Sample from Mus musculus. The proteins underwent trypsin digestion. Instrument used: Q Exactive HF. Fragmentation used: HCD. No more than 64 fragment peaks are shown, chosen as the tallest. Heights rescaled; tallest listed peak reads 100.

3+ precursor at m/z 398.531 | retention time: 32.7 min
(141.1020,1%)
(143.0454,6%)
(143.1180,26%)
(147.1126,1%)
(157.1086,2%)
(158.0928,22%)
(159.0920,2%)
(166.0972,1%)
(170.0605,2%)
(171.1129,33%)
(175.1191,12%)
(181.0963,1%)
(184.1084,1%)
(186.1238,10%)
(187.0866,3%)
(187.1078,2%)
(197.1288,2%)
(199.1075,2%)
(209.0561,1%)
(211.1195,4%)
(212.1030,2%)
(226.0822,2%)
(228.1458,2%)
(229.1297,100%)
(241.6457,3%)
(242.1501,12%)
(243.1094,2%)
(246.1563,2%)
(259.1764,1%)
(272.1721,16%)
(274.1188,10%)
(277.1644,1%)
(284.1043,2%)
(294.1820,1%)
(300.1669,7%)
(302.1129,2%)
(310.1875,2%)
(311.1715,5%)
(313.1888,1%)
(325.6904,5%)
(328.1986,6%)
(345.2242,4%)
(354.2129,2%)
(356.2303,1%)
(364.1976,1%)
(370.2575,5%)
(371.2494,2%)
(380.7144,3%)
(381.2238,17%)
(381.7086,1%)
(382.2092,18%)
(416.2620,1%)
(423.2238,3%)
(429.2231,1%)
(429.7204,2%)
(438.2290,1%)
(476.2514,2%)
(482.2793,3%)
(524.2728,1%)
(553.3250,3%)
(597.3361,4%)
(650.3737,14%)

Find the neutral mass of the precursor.
1192.571 Da, where the mass equals 3 times (m/z − 1.00728).

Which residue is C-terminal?
R = arginine.

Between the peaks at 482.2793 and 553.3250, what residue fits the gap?
A residue mass of 71.0371, that of alanine (A), matches the observed gap of 71.0457.

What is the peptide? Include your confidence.
DWNQPAHVAR, high

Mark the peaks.
internal VA-CO	143.12
y1-H2O	157.11
y1-NH3	158.09
imm. W	159.09
internal VA	171.11
y1	175.12
y2-H2O	228.15
y2-NH3	229.13
y4++	241.65
internal NQ	243.11
y2	246.16
a2	274.12
y5++	277.16
b2-H2O	284.10
b2	302.11
y6++	325.69
y3-NH3	328.20
y3	345.22
y8-NH3++	438.23
y4	482.28
y5	553.33
y6	650.37

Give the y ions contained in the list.
y1, y2, y3, y4, y5 and y6.

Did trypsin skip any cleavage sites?
No, none.

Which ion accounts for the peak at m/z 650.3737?
That's y6 at m/z 650.3737, in other words the last 6 residues (PAHVAR), charge 1+.